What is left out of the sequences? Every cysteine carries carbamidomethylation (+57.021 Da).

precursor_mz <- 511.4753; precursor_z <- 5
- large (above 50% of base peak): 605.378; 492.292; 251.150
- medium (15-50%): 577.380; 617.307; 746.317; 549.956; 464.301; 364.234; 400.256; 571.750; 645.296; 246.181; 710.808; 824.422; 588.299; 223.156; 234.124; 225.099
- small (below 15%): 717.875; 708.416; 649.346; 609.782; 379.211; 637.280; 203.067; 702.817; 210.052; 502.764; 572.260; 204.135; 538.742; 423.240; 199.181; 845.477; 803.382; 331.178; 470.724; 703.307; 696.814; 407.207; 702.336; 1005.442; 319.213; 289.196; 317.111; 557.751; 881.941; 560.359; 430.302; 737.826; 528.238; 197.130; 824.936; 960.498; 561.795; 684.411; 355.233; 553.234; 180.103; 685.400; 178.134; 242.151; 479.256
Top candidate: LHLAGLVSDGGVHSHIDHMFALVK - 99%
Modifications: none; Theoretical neutral mass: 2552.3322 Da; Error: +3.1 ppm; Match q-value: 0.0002; Protein match: 2,3-bisphosphoglycerate-independent phosphoglycerate mutase (ipgm-1, G5EFZ1); Residues: 135-158; Protein's organism: Caenorhabditis elegans; Neutral mass: 2552.340 Da
Ions assigned:
203.067 int. SD
223.156 a2
225.099 int. HS
242.151 int. LAG
246.181 y2
251.150 b2
317.111 int. SDGG
355.233 int. LAGL
364.234 b3
379.211 int. HLAG
423.240 y7++
430.302 y4
464.301 a5
492.292 b5
549.956 y15+++
577.380 y5
588.299 y16+++
605.378 b6
617.307 y17+++
649.346 y11++
708.416 y6
717.875 y12++
824.422 y15++
845.477 y7
881.941 y16++
960.498 y8

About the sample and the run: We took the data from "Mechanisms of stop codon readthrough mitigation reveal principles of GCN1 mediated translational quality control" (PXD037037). Organisms in this study: Caenorhabditis elegans and Homo sapiens. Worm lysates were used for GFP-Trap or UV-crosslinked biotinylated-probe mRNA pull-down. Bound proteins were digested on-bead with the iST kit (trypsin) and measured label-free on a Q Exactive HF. Proteins were subjected to digestion with trypsin. The instrument was Q Exactive HF, and the fragmentation method was HCD.